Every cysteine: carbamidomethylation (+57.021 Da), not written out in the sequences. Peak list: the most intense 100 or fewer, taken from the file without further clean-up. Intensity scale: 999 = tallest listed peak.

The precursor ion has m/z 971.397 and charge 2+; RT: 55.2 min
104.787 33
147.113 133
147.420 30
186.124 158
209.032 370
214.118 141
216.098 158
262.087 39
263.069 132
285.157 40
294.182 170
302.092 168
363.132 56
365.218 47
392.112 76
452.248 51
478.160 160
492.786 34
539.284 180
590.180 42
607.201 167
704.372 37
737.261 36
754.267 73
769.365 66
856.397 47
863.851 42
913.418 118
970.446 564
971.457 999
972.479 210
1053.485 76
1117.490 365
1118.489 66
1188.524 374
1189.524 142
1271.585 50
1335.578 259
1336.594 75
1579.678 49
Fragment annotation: 147.11: y1, 294.18: y2, 365.22: y3, 452.25: y4, 539.28: y5, 769.37: y7, 856.40: y8, 913.42: y9, 1117.49: y11, 1188.52: y12, 1335.58: y13, 1579.68: y15, 863.85: y16++, 216.10: b2, 363.13: b3, 478.16: b4, 607.20: b5, 754.27: b6, 1053.49: y11-CH4SO, 1271.59: y13-CH4SO, 590.18: b5-NH3, 262.09: internal NM[+15.9949], 263.07: internal M[+15.9949]D, 392.11: internal M[+15.9949]DE, 1118.49: y11 M+1, 1189.52: y12 M+1
Ranked matches: {"TNM[+15.9949]DEFAM[+15.9949]GGSTESSAFK": 0.99}
Formula: C79H120N20O33S2
Calculated mass: 1940.7768 Da
From protein: Glutamyl-tRNA(Gln) amidotransferase subunit A (gatA, A0A3Q8C8M1)
Residues: 120-137
Precursor neutral mass: 1940.779 Da

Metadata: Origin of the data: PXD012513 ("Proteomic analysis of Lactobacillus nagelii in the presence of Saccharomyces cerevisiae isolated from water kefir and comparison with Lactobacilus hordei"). The sample: organism: Liquorilactobacillus hordei; strain: TMW 1.1822; material: whole culture cells; treatment: none (single culture); time: 10 hour; medium: water kefir medium. Digestion was done with trypsin. These are HCD spectra acquired on Q Exactive HF.